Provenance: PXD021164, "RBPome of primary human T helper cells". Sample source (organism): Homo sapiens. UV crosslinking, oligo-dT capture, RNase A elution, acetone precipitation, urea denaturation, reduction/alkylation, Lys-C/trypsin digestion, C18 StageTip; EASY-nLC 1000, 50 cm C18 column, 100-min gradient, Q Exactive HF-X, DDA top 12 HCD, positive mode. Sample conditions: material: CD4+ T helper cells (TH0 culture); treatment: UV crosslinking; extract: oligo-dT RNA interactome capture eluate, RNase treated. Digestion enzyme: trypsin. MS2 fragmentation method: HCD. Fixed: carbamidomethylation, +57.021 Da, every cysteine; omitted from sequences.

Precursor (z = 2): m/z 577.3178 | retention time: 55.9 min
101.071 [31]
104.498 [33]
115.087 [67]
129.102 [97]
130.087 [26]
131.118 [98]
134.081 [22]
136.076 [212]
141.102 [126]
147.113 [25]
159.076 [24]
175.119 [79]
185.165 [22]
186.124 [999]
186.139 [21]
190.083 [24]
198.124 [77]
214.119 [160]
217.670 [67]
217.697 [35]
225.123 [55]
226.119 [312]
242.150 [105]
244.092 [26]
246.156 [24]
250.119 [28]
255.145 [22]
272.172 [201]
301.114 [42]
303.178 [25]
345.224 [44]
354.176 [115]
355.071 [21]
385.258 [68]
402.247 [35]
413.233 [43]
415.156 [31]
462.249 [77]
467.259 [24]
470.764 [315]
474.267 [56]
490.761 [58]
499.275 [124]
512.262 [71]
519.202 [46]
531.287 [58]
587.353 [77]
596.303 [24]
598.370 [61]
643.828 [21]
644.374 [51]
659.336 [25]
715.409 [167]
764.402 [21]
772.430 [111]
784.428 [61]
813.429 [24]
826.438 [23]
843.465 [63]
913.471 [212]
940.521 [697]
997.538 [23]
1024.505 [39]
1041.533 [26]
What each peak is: -
Plausible peptides: no confident match
Measured neutral mass: 1152.621 Da